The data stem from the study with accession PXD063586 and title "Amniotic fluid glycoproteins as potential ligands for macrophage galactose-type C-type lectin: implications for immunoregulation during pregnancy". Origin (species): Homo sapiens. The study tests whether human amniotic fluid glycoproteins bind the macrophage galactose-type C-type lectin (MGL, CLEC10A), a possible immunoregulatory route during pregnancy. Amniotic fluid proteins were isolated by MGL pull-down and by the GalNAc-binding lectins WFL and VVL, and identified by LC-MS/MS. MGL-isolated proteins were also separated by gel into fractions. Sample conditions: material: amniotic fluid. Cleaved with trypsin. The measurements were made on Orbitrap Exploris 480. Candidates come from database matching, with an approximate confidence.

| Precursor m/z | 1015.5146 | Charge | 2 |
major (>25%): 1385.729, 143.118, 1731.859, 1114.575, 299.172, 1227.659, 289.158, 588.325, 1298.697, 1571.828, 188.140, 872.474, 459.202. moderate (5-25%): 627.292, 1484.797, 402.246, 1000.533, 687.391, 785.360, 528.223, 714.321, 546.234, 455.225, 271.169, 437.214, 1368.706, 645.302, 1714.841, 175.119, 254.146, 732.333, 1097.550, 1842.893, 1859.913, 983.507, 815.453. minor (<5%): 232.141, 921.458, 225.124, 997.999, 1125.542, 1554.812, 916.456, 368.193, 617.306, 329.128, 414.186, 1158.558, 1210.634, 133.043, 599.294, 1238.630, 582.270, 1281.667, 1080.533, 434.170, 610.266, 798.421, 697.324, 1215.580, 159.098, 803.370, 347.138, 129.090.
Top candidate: (cam)-IQC(cam)SVSALNQGQVWIGGR
Est. probability: 80%
Runners-up: -
Observed mass: 2029.015 Da
Peaks accounted for:
133.043 imm(C(cam))
143.118 a(1)
175.119 y(1)
232.141 y(2)
299.172 b(2)
329.128 int C(cam)SV-H2O
347.138 int C(cam)SV
402.246 y(4)
434.170 int C(cam)SVS
459.202 b(3)
528.223 b(4)-H2O
546.234 b(4)
588.325 y(5)
617.306 a(5)
627.292 b(5)-H2O
645.302 b(5)
687.391 y(6)
714.321 b(6)-H2O
732.333 b(6)
785.360 b(7)-H2O
798.421 y(7)-NH3
803.370 b(7)
815.453 y(7)
872.474 y(8)
916.456 b(8)
921.458 y(17)-H2O++
983.507 y(9)-NH3
1000.533 y(9)
1097.550 y(10)-NH3
1114.575 y(10)
1158.558 b(10)
1210.634 y(11)-NH3
1215.580 b(11)
1227.659 y(11)
1281.667 y(12)-NH3
1298.697 y(12)
1368.706 y(13)-NH3
1385.729 y(13)
1484.797 y(14)
1554.812 y(15)-NH3
1571.828 y(15)
1714.841 y(16)-NH3
1731.859 y(16)
1842.893 y(17)-NH3
1859.913 y(17)